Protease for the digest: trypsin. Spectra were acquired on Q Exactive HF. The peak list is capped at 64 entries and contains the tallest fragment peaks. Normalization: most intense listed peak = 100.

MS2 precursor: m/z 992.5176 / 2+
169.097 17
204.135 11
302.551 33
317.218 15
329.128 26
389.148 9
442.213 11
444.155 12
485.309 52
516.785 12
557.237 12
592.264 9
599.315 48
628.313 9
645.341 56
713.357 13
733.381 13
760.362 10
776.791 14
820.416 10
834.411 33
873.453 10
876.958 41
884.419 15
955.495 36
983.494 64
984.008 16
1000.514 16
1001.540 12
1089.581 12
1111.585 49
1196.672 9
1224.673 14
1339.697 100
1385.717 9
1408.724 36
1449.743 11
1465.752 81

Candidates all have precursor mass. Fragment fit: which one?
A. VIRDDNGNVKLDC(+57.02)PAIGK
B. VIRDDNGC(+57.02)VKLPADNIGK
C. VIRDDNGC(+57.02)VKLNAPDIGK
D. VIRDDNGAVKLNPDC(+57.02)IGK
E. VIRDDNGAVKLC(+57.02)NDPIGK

A
A count of matched b and y ions gives 16 for A, 6 for B, 6 for C, 6 for D and 6 for E.

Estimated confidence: 99%
Labelled peaks:
204.135: y(2)
317.218: y(3)
485.309: y(5)
645.341: y(6)
760.362: y(7)
873.453: y(8)
1001.540: y(9)
1385.717: y(13)
599.315: b(5)
713.357: b(6)
884.419: b(8)
983.494: b(9)
1111.585: b(10)
1224.673: b(11)
1339.697: b(12)
834.411: b(15)++
628.313: y(6)-NH3
955.495: a(9)
1196.672: a(11)
984.008: prec-NH3++
169.097: int PA
329.128: int C(+57.02)PA
389.148: int LDC(+57.02)
442.213: int C(+57.02)PAI
444.155: int DC(+57.02)PA